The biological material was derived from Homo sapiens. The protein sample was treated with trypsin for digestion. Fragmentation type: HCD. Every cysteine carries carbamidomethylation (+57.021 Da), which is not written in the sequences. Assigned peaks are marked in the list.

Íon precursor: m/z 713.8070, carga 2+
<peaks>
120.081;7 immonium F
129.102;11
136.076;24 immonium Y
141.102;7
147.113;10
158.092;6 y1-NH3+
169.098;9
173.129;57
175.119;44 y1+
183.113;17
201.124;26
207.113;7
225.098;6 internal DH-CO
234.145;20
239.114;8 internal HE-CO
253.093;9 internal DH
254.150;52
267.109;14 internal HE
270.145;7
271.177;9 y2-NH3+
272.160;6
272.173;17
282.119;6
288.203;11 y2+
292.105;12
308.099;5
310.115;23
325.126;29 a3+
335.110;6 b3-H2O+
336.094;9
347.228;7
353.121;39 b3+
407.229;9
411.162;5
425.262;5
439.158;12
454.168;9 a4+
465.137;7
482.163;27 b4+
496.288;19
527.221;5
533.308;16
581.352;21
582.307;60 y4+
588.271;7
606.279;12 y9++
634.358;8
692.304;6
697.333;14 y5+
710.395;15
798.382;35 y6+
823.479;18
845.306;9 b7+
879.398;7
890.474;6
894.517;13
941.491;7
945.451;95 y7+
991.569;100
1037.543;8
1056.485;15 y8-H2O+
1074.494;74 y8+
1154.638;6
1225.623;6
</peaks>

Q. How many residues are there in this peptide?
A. Length: 11 residues.

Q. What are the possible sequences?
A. [+43.0058]-GDHEFTDYMIR - 99%

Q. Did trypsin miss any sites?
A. The peptide contains none.

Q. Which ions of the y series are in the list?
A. y1, y2, y4, y5, y6, y7, y8 and y9.

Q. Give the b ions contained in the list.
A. b3, b4 and b7.

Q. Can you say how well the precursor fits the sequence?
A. The calculated value is m/z 713.8064, and the resulting error is +0.8 ppm.